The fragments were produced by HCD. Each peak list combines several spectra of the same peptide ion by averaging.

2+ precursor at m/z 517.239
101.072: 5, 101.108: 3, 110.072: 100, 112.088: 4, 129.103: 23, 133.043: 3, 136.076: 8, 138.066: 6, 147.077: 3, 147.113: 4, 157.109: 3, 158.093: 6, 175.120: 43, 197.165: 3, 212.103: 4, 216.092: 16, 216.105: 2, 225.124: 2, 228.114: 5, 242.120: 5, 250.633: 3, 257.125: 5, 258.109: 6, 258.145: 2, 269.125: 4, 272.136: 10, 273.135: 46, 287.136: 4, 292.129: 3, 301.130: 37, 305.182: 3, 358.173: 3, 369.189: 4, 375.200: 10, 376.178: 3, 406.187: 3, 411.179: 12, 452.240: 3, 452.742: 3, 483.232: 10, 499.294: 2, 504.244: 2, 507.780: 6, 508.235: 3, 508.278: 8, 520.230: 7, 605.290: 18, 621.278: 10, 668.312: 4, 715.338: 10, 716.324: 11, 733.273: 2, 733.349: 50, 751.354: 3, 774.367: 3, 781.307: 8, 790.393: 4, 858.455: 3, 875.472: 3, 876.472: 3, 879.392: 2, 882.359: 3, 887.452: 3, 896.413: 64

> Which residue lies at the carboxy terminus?
Residue: arginine (R).

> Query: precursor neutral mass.
In daltons, 1032.463, from (m/z − 1.00728) × 2.

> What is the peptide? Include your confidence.
* HYQTEAER: 99%

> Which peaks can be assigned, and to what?
101.072 [Q immonium], 110.072 [H immonium], 112.088 [R-NH3 immonium], 136.076 [Y immonium], 157.109 [y1-H2O], 158.093 [y1-NH3], 175.120 [y1], 273.135 [a2], 287.136 [y2-NH3], 292.129 [int YQ], 301.130 [b2], 358.173 [y3-NH3], 375.200 [y3], 411.179 [b3-H2O], 504.244 [y4], 508.235 [p-H2O++], 605.290 [y5], 715.338 [y6-H2O], 716.324 [y6-NH3], 733.349 [y6], 879.392 [y7-NH3], 896.413 [y7]

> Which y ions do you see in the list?
y1, y3, y4, y5, y6 and y7.

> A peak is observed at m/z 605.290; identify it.
m/z: 605.290 | Ion: y5 | Description: the last 5 residues (TEAER), charge 1+

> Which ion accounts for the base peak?
Ion H immonium is the peak at m/z 110.072: the immonium ion of histidine.

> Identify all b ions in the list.
b2.